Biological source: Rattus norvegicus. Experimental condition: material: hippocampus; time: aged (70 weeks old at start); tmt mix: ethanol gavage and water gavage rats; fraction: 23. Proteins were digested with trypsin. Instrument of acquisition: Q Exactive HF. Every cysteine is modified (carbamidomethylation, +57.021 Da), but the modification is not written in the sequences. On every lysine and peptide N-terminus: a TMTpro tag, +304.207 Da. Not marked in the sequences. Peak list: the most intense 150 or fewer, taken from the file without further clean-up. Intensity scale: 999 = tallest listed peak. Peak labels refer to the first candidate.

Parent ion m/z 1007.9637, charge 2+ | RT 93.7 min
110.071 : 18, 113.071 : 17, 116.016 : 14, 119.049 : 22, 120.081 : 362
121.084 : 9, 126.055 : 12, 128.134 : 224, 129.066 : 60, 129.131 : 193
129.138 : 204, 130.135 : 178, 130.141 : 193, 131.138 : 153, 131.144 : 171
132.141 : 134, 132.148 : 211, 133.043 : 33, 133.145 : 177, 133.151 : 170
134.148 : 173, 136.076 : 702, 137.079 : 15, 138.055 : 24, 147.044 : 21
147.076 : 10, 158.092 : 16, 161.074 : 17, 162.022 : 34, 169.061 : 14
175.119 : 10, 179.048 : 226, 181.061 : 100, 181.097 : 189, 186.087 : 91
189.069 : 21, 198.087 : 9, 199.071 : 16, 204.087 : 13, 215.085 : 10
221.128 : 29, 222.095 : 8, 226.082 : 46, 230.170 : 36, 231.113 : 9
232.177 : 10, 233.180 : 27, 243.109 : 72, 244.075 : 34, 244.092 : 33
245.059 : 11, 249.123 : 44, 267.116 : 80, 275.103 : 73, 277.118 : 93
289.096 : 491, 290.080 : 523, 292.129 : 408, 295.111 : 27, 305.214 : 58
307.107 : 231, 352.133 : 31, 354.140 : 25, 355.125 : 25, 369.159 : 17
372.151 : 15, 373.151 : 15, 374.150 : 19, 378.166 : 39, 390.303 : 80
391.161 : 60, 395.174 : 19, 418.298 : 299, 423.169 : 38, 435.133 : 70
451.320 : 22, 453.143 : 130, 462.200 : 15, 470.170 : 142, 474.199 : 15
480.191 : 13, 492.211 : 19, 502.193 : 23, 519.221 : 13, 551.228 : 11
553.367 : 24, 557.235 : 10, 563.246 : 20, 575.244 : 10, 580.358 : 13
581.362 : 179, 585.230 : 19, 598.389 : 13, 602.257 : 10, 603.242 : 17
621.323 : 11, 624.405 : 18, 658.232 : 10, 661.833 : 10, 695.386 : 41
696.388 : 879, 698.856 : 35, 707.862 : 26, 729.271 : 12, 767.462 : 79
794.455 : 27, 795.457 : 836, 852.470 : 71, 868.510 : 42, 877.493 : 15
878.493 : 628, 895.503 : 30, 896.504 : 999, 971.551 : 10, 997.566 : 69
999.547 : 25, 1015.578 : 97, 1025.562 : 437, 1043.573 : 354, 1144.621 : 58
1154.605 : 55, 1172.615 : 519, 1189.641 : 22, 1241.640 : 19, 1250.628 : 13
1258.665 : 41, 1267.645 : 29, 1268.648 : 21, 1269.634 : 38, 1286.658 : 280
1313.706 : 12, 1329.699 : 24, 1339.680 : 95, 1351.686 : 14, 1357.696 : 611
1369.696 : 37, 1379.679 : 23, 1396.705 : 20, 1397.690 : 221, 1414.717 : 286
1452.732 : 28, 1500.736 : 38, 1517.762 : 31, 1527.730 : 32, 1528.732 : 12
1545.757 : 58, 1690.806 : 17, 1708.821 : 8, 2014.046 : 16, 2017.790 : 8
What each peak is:
- y1, 179.048
- y2, 307.107
- y3, 470.170
- y5, 658.232
- y6, 729.271
- b1, 418.298
- b2, 581.362
- b3, 696.388
- b4, 795.457
- b5, 896.504
- b6, 1043.573
- b7, 1172.615
- b8, 1286.658
- b9, 1357.696
- b10, 1414.717
- b11, 1545.757
- b12, 1708.821
- y2-H2O, 289.096
- y2-NH3, 290.080
- y3-NH3, 453.143
- b5-H2O, 878.493
- b6-H2O, 1025.562
- b7-H2O, 1154.605
- b8-NH3, 1269.634
- b9-H2O, 1339.680
- b10-H2O, 1396.705
- b10-NH3, 1397.690
- b12-H2O, 1690.806
- a1, 390.303
- a2, 553.367
- a4, 767.462
- a5, 868.510
- a6, 1015.578
- a7, 1144.621
- a8, 1258.665
- a9, 1329.699
- a11, 1517.762
- internal AG, 129.066
- internal NA-CO, 158.092
- internal GM-CO, 161.074
- internal NA, 186.087
- internal GM, 189.069
- internal TF-CO, 221.128
- internal EN-H2O, 226.082
- internal TF-H2O, 231.113
- internal NAG, 243.109
- internal EN, 244.092
- internal TF, 249.123
- internal MY-CO, 267.116
- internal FE, 277.118
- internal YQ, 292.129
- internal MY, 295.111
- internal GMY, 352.133
- internal ENAG, 372.151
- internal FEN-H2O, 373.151
- internal NAGM, 374.150
- internal YDV, 378.166
- internal FEN, 391.161
- internal MYQ, 423.169
- internal FENA, 462.200
- internal GMYQ, 480.191
- internal TFEN, 492.211
- imm. F, 120.081
- imm. C(cam), 133.043
- imm. Y, 136.076
- intact tag, 305.214
- reporter, 128.134
- reporter, 129.131
- reporter, 129.138
- reporter, 130.135
- reporter, 130.141
- reporter, 131.138
- reporter, 131.144
- reporter, 132.141
- reporter, 132.148
- reporter, 133.145
- reporter, 133.151
- reporter, 134.148
- imm. F isotope, 121.084
- imm. Y isotope, 137.079
Ranked matches: {"LYDVTFENAGMYQC": "99%"}
Modified residues: only the fixed ones
Molecular formula: C83[13C]7H132N18[15N]2O28S2
Monoisotopic mass: 2013.9137 Da
Precursor mass error: -0.4 ppm
Bonds covered: 13 of 13
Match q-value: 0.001
Protein match: Contactin-1 (Cntn1, Q63198)
Residues: 378-391
Order taken from the database: none